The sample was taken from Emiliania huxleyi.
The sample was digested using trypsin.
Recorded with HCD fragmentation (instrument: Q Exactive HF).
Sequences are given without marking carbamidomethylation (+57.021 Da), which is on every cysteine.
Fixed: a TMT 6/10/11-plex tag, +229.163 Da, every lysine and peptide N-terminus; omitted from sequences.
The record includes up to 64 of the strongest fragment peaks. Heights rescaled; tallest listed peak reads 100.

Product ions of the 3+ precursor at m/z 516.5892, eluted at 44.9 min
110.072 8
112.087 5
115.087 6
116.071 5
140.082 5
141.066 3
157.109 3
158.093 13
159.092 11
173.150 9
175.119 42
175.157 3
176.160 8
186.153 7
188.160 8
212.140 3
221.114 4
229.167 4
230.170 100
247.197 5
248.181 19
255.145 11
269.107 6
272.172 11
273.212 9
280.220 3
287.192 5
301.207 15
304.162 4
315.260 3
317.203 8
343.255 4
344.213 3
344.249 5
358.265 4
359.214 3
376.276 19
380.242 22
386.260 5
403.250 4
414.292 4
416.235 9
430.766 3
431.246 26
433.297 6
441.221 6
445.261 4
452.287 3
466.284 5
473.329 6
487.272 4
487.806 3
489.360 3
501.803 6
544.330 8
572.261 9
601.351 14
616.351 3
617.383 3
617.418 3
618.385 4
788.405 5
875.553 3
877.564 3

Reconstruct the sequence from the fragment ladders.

Precursor (3+) at m/z 516.5892: neutral mass 1546.746 Da.

y ions in order from the C-terminus, measured from water plus a proton (19.018):
y1 175.119: +156.101 = R
y2 304.162: +129.043 = E
y3 441.221: +137.059 = H
y4 572.261: +131.040 = M
End of the y ladder to MH+: 975.49 = a stretch of undetermined residues

b ladder (N-terminus first), start = proton (1.007):
b1 317.203: +316.196 = S with the terminal +229.16
b2 431.246: +114.043 = N
b3 544.330: +113.084 = L/I
b4 601.351: +57.021 = G

From b 601.351, y 572.261 and the neutral mass: 375.15 = a stretch of undetermined residues

Result: SNLG[gap 375.15]MHER, incomplete where a mass is shown. I and L are not distinguished.

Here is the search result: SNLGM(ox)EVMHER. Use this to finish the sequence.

- M(ox)EV: calculated 375.146, observed 375.15
The peptide's calculated mass is 1546.743 Da.

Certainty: 95%
Peak identities:
ion	m/z
immonium H	110.072
immonium R-NH3	112.087
y_1-H2O	157.109
y_1-NH3	158.093
y_1	175.119
y_3^2+	221.114
cleaved tag	230.170
y_2	304.162
b_1	317.203
a_2	403.250
b_2	431.246
y_3	441.221
b_3	544.330
y_4	572.261
b_4	601.351